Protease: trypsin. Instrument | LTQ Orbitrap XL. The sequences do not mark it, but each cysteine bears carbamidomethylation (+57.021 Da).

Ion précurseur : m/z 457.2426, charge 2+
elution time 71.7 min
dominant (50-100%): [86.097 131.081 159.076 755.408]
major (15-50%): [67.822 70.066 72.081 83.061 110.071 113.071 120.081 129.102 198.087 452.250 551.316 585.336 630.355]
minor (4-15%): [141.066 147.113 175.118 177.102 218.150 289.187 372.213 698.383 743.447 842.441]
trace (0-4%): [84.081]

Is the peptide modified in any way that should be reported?
No reportable modification.

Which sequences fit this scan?
  ASGFVYAAK, 0.99

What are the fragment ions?
| m/z | ion |
|---|---|
| 147.113 | y(1) |
| 218.150 | y(2) |
| 289.187 | y(3) |
| 452.250 | y(4) |
| 551.316 | y(5) |
| 698.383 | y(6) |
| 755.408 | y(7) |
| 842.441 | y(8) |
| 159.076 | b(2) |
| 129.102 | y(1)-H2O |
| 141.066 | b(2)-H2O |
| 198.087 | b(3)-H2O |
| 131.081 | a(2) |
| 72.081 | imm V |
| 84.081 | imm K-NH3 |
| 120.081 | imm F |

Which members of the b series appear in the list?
b2.

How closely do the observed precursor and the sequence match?
+0.1 ppm, based on a calculated m/z of 457.2425.